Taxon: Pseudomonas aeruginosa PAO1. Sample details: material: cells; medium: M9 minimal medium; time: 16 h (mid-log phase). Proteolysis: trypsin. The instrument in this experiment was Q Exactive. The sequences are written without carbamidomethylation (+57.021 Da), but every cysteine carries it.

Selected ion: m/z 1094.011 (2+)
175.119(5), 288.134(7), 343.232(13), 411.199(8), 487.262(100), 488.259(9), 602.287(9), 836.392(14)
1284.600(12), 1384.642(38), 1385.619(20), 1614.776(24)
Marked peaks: 175.119 [y1], 288.134 [a2], 411.199 [b3-H2O], 487.262 [y4], 602.287 [y5], 836.392 [y7], 1384.642 [y12], 1614.776 [y14]
Putative peptide: EWLGSMVTGNYLAYDPQSR
Probability: 0.90
PTMs: none
Molecular formula: C97H143N25O31S
Calculated mass: 2186.0103 Da
Share of listed intensity explained: 79%
Cleavages seen: 6 of 18
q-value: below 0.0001
Organism: Pseudomonas aeruginosa